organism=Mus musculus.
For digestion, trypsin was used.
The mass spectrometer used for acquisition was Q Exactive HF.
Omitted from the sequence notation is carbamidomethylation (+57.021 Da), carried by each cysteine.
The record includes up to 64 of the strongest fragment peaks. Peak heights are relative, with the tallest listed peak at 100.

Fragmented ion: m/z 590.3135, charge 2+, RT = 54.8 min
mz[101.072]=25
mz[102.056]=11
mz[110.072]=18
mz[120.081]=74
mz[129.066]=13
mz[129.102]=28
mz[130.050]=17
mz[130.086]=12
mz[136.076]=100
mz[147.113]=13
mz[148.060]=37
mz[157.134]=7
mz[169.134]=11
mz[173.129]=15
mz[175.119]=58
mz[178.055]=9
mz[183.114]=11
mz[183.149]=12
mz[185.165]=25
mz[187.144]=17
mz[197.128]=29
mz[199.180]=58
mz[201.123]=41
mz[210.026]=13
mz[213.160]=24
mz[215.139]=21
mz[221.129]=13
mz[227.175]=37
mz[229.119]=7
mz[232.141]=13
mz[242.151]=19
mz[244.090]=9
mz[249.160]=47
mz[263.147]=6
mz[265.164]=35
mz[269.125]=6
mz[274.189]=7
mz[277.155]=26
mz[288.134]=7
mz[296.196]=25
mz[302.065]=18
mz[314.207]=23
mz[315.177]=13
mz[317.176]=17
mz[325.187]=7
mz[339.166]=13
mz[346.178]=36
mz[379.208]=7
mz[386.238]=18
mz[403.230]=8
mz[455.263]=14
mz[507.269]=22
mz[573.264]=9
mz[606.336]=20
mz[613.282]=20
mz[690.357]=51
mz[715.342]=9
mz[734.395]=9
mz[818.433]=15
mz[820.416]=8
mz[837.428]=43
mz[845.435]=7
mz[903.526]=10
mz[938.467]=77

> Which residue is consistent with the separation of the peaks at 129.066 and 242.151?
The residue mass of leucine or isoleucine (L/I) is 113.084, which matches the gap of 113.085.

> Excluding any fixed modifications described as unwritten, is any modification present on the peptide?
No, there is none to report.

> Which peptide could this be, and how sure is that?
1. GAITFTWVER: 99%

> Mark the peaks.
101.07,a2
102.06,imm. E
120.08,imm. F
129.07,b2
175.12,y1
242.15,b3
325.19,b4-H2O
403.23,y3
690.36,y5
837.43,y6
938.47,y7

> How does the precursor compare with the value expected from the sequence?
Using the theoretical m/z of 590.3115, one obtains an error of +3.4 ppm.

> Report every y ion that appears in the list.
y1, y3, y5, y6 and y7.

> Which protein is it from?
Signal transducer and activator of transcription 1 (Stat1, P42225), residues 610 to 619.